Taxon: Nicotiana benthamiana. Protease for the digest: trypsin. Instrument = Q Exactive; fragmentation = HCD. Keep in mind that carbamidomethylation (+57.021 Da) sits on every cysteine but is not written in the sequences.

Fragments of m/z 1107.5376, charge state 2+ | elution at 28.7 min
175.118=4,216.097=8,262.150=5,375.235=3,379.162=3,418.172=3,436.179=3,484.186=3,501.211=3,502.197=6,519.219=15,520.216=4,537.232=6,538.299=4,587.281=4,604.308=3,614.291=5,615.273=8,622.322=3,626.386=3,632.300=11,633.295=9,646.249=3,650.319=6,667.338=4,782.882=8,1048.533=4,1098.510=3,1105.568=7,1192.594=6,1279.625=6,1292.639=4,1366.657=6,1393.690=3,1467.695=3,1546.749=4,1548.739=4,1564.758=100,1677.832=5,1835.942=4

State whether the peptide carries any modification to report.
No.

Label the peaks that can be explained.
175.12,y1+
262.15,y2+
375.24,y3+
538.30,y4+
667.34,y5+
1048.53,y9+
1105.57,y10+
1192.59,y11+
1279.63,y12+
1366.66,y13+
1467.70,y14+
1564.76,y15+
782.88,y15++
1677.83,y16+
216.10,b2+
379.16,b3+
436.18,b4+
537.23,b5+
650.32,b6+
1546.75,y15-H2O+
418.17,b4-H2O+
519.22,b5-H2O+
632.30,b6-H2O+
633.30,b6-NH3+
622.32,a6+

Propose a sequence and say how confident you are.
#1 TNYGTIPTSSSGPANVEYISR | 0.99